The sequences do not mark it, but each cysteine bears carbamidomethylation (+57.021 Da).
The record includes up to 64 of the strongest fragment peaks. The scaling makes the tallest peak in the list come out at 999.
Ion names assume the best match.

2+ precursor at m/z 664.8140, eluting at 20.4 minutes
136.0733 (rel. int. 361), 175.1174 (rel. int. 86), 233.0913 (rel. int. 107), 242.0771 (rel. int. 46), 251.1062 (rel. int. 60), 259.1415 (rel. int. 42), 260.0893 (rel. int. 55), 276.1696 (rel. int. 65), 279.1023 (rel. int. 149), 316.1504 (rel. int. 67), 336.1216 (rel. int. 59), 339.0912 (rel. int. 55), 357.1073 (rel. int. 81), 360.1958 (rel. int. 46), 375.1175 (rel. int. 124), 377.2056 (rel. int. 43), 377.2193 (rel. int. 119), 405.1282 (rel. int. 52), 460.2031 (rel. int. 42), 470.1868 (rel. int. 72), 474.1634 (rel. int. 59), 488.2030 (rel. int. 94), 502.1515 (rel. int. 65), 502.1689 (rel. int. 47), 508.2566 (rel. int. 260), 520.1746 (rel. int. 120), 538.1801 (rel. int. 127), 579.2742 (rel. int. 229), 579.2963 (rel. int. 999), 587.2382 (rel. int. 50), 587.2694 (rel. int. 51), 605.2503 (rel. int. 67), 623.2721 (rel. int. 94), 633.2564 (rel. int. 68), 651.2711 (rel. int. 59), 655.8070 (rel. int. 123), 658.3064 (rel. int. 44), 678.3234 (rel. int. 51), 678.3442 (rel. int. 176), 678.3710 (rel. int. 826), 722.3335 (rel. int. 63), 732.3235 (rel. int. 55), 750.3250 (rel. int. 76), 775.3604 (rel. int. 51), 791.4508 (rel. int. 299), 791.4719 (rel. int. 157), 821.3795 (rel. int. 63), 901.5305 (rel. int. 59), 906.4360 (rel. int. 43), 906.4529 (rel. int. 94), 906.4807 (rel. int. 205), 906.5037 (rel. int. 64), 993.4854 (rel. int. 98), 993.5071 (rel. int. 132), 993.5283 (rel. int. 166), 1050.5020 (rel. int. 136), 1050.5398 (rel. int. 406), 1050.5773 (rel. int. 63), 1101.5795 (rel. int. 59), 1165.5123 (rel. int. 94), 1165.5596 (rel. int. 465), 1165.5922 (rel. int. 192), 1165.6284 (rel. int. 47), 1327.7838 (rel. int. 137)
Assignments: 175.1174 y1 +R, 276.1696 y2 +T, 377.2193 y3 +T, 508.2566 y4 +M, 579.2963 y5 +A, 678.3710 y6 +V, 791.4508 y7 +L, 906.4807 y8 +D, 993.5071 y9 +S, 1050.5398 y10 +G, 1165.5596 y11 +D, 279.1023 b2 +YD, 336.1216 b3 +G, 538.1801 b5 +SD, 651.2711 b6 +L, 750.3250 b7 +V, 821.3795 b8 +A, 259.1415 y2-NH3, 360.1958 y3-NH3, 520.1746 b5-H2O, 633.2564 b6-H2O, 732.3235 b7-H2O, 251.1062 a2, 623.2721 a6, 655.8070 prec-H2O(2+), 242.0771 int. DGS-H2O, 260.0893 int. DGS, 316.1504 int. SDL, 375.1175 int. DGSD, 136.0733 imm. Y
Ranked matches:
* YDGSDLVAMTTR, 0.99
Modified residues: none; Theoretical neutral mass: 1327.6078 Da; Backbone bonds with an ion: 11 of 11; Precursor neutral mass: 1327.613 Da

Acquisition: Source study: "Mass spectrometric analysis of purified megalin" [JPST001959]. Derived from Rattus rattus. Sample conditions: extract: purified megalin with co-purified proteins. Proteins were cut into peptides with trypsin. The instrument in this experiment was TripleTOF 5600.